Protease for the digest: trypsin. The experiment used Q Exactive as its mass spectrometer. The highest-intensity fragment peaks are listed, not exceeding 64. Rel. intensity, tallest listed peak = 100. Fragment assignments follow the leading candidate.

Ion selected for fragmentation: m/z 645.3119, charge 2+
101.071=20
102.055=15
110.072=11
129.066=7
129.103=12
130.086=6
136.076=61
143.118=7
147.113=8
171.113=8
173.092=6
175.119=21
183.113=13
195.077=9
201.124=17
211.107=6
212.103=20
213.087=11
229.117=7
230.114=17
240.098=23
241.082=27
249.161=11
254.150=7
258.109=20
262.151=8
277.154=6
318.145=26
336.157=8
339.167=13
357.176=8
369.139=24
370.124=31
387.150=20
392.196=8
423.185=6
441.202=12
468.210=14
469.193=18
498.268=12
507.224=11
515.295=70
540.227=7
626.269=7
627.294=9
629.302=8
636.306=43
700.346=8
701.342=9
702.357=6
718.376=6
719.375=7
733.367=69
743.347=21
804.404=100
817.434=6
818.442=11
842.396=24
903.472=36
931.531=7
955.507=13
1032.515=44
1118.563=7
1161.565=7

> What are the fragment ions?
175.119 is y1 +R; 262.151 is y2 +S; 515.295 is y5 +PGV; 733.367 is y7 +SM; 804.404 is y8 +A; 903.472 is y9 +V; 1032.515 is y10 +E; 1161.565 is y11 +E; 258.109 is b2 +QE; 387.150 is b3 +E; 498.268 is y5-NH3; 629.302 is y6-NH3; 240.098 is b2-H2O; 241.082 is b2-NH3; 369.139 is b3-H2O; 370.124 is b3-NH3; 468.210 is b4-H2O; 469.193 is b4-NH3; 540.227 is b5-NH3; 101.071 is a1; 230.114 is a2; 636.306 is precursor-H2O²⁺; 143.118 is VA-CO internal; 171.113 is VA internal; 201.124 is EV-CO internal; 211.107 is EV-H2O internal; 229.117 is EV internal; 254.150 is PGV internal; 102.055 is imm. E

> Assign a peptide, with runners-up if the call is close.
QEEVASMPGVSR
Assignment confidence: 0.99